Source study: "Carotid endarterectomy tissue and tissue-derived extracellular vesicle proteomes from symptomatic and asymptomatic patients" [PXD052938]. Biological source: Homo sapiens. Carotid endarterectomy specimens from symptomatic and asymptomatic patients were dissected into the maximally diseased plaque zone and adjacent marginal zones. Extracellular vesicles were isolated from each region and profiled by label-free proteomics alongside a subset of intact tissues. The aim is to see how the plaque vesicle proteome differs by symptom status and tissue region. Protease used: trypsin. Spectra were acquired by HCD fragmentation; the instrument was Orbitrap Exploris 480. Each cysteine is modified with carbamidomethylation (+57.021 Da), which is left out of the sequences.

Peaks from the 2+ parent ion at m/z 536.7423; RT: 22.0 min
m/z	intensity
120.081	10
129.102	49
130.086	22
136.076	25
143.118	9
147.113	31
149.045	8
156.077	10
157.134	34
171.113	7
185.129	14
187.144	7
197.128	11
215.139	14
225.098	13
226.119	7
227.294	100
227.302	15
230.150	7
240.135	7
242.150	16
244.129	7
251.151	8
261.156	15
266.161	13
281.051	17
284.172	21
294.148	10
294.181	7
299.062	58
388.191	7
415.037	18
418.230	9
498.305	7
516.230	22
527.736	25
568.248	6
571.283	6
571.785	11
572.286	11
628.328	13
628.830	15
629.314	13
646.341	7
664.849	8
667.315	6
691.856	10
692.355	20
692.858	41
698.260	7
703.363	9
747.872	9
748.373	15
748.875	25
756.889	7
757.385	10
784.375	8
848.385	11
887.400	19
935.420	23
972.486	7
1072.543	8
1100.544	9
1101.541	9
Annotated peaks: 129.102 y1-H2O, 147.113 y1, 527.736 p-H2O++, 136.076 immonium Y, 935.420 y7, 130.086 y1-NH3, 225.098 b2, 848.385 y6, 120.081 immonium F, 698.260 b5, 244.129 y2-H2O
Assignment: HSFYM(diox)LDK
Certainty: more likely than not